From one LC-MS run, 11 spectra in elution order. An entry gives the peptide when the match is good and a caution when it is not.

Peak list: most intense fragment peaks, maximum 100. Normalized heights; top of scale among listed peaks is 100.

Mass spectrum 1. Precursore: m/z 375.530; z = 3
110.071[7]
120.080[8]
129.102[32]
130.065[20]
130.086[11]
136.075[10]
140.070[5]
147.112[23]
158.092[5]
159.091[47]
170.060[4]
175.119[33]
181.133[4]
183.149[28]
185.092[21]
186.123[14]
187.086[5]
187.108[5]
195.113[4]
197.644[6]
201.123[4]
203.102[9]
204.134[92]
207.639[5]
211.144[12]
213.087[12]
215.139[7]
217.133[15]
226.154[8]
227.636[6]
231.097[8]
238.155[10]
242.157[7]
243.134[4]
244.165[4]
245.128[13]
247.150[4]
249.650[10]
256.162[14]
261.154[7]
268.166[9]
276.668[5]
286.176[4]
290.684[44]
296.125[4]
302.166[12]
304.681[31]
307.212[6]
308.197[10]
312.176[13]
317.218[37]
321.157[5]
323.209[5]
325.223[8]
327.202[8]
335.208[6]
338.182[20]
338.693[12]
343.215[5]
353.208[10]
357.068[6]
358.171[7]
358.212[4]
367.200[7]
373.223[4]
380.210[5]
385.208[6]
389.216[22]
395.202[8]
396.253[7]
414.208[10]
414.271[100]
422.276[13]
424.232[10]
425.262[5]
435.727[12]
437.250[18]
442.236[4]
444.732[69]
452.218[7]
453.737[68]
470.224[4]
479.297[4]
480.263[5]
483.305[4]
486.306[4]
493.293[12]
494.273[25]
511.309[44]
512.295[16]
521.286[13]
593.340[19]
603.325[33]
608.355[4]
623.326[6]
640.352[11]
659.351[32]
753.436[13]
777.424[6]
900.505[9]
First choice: not identified

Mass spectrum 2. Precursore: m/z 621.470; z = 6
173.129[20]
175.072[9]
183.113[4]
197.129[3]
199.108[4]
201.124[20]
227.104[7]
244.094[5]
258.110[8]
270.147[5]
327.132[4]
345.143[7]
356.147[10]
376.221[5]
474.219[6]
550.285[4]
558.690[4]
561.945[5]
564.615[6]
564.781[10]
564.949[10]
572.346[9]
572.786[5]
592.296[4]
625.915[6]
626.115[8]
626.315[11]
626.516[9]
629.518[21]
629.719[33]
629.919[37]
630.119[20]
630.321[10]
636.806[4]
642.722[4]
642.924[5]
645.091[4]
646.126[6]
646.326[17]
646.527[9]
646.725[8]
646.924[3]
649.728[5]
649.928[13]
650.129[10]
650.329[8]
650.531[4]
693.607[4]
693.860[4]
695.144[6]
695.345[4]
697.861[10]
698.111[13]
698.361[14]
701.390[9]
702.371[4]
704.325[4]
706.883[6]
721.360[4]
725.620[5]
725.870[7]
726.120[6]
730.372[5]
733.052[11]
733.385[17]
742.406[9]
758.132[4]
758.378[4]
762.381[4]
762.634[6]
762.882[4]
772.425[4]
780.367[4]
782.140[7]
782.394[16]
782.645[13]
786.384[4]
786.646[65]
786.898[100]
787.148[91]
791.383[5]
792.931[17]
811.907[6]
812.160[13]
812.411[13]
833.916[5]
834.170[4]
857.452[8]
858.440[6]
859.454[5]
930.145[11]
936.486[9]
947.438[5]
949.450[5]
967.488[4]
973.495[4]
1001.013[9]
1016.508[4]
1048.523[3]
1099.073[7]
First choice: none found

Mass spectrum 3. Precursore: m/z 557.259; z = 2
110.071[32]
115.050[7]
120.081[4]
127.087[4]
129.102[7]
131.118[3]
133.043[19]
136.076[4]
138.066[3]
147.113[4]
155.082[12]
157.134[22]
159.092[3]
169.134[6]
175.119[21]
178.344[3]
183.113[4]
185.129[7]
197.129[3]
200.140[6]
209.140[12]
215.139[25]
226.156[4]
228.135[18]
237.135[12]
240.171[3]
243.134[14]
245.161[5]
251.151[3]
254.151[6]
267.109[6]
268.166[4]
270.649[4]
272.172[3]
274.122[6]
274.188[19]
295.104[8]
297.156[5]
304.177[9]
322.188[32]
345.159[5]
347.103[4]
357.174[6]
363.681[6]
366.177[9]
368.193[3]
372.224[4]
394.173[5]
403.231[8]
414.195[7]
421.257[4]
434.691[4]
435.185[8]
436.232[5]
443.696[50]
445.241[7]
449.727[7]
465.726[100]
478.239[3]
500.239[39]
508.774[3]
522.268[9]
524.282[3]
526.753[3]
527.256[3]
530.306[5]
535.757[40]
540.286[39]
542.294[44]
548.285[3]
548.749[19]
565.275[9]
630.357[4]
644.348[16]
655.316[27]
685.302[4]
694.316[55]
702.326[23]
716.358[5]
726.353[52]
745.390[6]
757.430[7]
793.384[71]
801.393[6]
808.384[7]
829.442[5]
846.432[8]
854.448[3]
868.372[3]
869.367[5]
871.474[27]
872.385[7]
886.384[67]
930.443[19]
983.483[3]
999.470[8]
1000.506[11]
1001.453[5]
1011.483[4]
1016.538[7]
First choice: not identified

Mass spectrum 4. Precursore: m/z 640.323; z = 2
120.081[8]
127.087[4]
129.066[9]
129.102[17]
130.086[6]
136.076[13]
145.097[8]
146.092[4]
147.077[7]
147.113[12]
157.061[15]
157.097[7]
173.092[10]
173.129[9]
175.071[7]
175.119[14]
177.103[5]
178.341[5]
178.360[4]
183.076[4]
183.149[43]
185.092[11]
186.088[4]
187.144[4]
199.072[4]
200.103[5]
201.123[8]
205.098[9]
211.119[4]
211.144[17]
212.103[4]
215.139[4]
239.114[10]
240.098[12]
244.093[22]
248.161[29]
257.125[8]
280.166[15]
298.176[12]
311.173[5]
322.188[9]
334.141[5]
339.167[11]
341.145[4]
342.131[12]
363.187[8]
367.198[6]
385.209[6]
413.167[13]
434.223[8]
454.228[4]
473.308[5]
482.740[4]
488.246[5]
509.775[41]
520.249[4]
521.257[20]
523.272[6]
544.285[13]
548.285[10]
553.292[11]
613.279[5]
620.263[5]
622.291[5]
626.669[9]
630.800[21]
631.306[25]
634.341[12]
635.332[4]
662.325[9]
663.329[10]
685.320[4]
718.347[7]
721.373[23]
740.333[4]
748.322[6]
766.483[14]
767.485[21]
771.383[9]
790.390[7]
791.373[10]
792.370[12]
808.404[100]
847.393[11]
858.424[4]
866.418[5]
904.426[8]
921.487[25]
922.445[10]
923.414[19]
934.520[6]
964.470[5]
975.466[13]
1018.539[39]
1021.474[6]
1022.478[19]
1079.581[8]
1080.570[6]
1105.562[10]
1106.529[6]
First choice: no reliable match

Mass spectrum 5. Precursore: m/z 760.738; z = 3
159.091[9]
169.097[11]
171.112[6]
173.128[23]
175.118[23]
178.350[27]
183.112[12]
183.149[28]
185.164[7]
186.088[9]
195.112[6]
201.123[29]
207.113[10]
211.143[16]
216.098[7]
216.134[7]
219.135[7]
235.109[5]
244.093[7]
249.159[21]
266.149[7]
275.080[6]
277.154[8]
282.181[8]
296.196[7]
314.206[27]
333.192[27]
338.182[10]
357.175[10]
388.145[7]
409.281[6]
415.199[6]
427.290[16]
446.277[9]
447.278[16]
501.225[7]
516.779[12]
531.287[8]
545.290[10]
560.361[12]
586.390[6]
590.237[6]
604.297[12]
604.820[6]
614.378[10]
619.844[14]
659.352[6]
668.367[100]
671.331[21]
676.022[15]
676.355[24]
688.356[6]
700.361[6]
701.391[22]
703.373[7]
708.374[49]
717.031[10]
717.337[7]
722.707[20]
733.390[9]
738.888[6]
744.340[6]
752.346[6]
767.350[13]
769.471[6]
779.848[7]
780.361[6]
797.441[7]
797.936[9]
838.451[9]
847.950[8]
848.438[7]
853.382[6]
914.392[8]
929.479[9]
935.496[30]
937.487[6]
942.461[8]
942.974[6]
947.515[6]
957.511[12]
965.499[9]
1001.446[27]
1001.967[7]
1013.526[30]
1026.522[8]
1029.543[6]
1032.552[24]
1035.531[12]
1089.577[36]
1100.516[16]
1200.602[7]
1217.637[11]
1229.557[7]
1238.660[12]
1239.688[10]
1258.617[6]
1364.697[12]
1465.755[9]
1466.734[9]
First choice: none found

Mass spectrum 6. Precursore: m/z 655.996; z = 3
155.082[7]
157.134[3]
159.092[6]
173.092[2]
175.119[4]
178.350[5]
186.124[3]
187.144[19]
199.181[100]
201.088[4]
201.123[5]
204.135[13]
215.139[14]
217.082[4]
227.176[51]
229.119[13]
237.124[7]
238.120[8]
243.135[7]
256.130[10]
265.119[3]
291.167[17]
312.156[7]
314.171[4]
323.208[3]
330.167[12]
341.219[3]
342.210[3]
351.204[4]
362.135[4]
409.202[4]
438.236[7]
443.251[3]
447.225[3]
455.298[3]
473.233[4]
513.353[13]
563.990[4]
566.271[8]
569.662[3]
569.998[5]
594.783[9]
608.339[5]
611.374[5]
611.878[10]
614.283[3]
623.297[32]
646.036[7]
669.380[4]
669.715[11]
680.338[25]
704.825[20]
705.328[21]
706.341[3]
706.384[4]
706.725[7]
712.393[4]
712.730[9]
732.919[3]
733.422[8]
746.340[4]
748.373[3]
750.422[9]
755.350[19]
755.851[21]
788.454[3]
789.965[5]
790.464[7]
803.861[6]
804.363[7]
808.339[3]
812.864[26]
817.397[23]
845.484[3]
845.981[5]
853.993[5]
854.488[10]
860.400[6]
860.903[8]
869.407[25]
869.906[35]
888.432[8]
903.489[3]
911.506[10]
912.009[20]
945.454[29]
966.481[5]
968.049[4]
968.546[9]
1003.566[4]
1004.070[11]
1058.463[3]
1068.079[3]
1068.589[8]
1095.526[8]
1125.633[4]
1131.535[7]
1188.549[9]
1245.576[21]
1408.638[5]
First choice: no peptide assigned
Some peaks fit a peptide that may have been co-isolated: IIIDTYGGWGAHGGGAFSGK (3+, m/z 655.33): 204.135: y2 | 227.176: b2 | 291.167: y3 | 438.236: y4 | 680.338: y8 | 817.397: y9 | 888.432: y10 | 945.454: y11 | 1131.535: y12 | 1188.549: y13 | 1245.576: y14 | 1408.638: y15

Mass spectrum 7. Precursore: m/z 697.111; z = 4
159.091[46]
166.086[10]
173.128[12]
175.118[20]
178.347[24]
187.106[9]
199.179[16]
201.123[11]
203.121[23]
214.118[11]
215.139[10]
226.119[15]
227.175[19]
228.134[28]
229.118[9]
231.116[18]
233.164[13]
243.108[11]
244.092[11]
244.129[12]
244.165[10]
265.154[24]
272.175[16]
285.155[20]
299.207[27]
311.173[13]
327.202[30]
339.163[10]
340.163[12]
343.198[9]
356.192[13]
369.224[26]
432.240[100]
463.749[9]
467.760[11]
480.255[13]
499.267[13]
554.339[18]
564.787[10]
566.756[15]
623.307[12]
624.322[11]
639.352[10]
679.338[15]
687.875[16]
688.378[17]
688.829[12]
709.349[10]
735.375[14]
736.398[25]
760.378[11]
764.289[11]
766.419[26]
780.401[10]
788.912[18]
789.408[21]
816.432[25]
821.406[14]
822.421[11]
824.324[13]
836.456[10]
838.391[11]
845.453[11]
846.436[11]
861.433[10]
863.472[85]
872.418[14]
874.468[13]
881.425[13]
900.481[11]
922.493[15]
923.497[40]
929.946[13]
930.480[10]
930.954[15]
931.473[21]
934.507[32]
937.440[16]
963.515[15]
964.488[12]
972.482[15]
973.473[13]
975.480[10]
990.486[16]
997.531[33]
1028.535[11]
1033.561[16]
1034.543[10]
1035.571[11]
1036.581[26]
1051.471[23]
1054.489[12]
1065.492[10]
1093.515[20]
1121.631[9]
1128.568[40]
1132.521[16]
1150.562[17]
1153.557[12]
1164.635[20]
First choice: no confident match

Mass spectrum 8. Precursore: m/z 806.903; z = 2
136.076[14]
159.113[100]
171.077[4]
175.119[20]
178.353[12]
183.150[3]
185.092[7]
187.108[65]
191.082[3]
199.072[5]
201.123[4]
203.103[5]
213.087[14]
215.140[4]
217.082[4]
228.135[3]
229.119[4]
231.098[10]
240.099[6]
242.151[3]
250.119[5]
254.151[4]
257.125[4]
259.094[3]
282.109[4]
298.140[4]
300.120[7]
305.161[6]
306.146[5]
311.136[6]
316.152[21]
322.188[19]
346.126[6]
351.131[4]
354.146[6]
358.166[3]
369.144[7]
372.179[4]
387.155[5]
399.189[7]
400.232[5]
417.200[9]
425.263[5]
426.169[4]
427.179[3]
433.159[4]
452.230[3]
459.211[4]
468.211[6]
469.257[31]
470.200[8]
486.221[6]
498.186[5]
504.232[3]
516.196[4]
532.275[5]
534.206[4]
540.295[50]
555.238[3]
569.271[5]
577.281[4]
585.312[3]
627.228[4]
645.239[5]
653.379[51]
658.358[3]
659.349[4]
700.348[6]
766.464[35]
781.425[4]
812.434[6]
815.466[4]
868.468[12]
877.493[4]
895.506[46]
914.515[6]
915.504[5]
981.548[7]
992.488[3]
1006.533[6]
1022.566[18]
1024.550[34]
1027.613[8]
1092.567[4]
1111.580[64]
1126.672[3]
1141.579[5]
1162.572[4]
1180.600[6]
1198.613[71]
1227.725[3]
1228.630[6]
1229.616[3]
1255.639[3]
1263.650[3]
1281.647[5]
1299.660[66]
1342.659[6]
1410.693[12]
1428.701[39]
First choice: unidentified

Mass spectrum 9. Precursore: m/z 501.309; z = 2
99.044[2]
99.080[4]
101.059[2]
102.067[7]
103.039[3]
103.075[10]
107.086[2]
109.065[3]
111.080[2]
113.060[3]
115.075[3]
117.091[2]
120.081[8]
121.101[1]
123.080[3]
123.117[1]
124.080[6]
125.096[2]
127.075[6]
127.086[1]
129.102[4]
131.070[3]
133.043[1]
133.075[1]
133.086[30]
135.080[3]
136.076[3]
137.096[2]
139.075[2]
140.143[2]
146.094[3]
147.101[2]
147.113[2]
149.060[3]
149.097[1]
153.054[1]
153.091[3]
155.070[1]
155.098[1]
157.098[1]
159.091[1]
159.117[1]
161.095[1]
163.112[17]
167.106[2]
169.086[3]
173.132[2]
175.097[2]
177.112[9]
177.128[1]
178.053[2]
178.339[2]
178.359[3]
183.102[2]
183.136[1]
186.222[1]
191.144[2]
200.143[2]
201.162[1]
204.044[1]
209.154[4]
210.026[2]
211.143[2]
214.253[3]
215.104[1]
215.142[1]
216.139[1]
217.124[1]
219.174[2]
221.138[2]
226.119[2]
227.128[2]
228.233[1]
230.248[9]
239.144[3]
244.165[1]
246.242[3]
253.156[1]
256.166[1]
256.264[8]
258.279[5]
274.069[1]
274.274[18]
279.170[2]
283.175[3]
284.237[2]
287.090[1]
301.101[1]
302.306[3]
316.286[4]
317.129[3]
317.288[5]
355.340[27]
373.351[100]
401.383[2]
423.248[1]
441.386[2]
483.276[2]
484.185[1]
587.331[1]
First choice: unknown

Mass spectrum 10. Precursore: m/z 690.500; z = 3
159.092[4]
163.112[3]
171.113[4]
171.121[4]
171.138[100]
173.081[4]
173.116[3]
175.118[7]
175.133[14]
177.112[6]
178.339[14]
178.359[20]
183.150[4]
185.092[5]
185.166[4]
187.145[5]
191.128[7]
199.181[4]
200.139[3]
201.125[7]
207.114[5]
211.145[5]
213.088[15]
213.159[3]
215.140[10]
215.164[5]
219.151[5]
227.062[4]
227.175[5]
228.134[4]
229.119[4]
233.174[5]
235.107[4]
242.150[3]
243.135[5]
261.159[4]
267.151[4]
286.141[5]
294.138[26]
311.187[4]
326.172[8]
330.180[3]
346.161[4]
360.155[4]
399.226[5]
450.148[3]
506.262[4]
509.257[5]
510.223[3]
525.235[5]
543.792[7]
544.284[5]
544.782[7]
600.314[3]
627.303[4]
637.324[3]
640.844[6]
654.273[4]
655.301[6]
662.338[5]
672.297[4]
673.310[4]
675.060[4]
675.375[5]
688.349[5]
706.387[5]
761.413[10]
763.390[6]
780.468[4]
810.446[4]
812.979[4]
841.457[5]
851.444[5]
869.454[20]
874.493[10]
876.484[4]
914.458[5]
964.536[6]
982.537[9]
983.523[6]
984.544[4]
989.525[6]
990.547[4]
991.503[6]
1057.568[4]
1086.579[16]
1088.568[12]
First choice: none found

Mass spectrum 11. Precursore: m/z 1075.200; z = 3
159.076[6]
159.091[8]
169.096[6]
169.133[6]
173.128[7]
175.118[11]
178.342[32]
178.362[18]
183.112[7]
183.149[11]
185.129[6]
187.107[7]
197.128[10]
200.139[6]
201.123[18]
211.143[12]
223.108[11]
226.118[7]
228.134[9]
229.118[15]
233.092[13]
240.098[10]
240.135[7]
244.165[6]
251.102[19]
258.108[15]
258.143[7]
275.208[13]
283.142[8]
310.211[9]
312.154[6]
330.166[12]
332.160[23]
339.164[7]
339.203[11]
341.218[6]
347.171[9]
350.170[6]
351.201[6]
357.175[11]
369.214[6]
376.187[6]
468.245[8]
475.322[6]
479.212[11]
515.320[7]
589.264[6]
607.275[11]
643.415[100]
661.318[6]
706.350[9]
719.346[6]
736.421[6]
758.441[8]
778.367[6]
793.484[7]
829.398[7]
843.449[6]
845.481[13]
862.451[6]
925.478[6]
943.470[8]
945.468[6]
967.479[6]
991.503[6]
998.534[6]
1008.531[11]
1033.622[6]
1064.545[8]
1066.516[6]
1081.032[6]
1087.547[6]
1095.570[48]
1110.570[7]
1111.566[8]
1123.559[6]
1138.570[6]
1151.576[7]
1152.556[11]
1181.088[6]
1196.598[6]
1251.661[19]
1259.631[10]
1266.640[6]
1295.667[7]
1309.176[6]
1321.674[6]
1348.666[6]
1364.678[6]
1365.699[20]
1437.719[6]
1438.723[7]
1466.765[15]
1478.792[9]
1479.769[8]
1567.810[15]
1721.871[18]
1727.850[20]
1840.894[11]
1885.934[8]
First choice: no peptide assigned
Some peaks fit a peptide that may have been co-isolated: YSVEQVGVTVEFYGGELNGVSYSDPATVKK (3+, m/z 1074.87): 251.102: b2 | 275.208: y2 | 350.170: b3 | 475.322: y4 | 479.212: b4 | 607.275: b5 | 643.415: y6 | 758.441: y7 | 1008.531: y9 | 1095.570: y10 | 1251.661: y12 | 1365.699: y13 | 1478.792: y14 | 1721.871: y17

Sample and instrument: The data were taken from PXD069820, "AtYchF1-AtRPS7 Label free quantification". organism=Arabidopsis thaliana. Digestion was done with trypsin. How were the spectra acquired? On Orbitrap Fusion Lumos, using HCD.